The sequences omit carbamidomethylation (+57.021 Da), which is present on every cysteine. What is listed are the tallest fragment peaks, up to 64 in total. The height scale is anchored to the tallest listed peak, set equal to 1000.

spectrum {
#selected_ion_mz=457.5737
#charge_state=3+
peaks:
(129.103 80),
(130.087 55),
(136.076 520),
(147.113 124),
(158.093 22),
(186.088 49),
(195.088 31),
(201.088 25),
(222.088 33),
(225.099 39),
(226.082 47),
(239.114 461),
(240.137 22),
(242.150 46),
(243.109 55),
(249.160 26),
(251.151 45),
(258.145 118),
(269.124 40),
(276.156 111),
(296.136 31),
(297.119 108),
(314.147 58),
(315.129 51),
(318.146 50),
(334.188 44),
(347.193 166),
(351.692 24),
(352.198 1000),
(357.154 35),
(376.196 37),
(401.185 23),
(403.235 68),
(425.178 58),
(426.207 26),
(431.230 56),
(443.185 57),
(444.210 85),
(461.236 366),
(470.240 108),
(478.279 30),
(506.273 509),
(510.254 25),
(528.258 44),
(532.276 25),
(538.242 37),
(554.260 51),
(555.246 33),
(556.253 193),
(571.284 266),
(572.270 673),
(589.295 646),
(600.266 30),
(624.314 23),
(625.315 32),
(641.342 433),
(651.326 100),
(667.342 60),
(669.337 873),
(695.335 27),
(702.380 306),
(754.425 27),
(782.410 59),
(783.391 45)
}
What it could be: {"THLPGYIQNAEK": "almost certain, 99%"}
Precursor error: +0.2 ppm
Share of listed intensity explained: 84%
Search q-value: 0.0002
Source protein: Peroxiredoxin-5 (LOC113497711, A0A7E5VYL1)
Species: Trichoplusia ni
Observed mass: 1369.699 Da
Order not shown by the fragments: T1-H2, P4-G5
Ions assigned: y1 = 147.113 | y2 = 276.156 | y3 = 347.193 | y4 = 461.236 | y5 = 589.295 | y6 = 702.380 | y6++ = 351.692 | b2 = 239.114 | b3 = 352.198 | b5 = 506.273 | b6 = 669.337 | y1-H2O = 129.103 | y1-NH3 = 130.087 | y2-H2O = 258.145 | y4-NH3 = 444.210 | y5-H2O = 571.284 | y5-NH3 = 572.270 | b3-H2O = 334.188 | b6-H2O = 651.326 | a5 = 478.279 | a6 = 641.342 | int(NA-CO) = 158.093 | int(NA) = 186.088 | int(AE) = 201.088 | int(IQ) = 242.150 | int(QN) = 243.109 | int(HL) = 251.151 | int(NAE-H2O) = 297.119 | int(QNA) = 314.147 | int(NAE) = 315.129 | int(PGY) = 318.146 | int(LPGY) = 431.230 | Imm-Y = 136.076

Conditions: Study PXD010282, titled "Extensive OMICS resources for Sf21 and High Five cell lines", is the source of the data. The study's record names Spodoptera frugiperda and Trichoplusia ni. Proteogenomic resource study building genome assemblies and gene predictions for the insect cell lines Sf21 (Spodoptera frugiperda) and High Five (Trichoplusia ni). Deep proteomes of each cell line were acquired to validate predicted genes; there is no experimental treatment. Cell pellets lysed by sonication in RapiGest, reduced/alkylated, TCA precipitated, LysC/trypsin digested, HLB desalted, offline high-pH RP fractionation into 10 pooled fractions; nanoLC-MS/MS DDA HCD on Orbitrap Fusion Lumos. Sample details: strain: High Five; material: cells; extract: tryptic peptides, high pH reversed-phase prefractionated; method: MaxQuant Andromeda peak list, HCD FTMS. The digest was prepared with trypsin. The software merged each recognised isotope cluster into one peak at charge 1.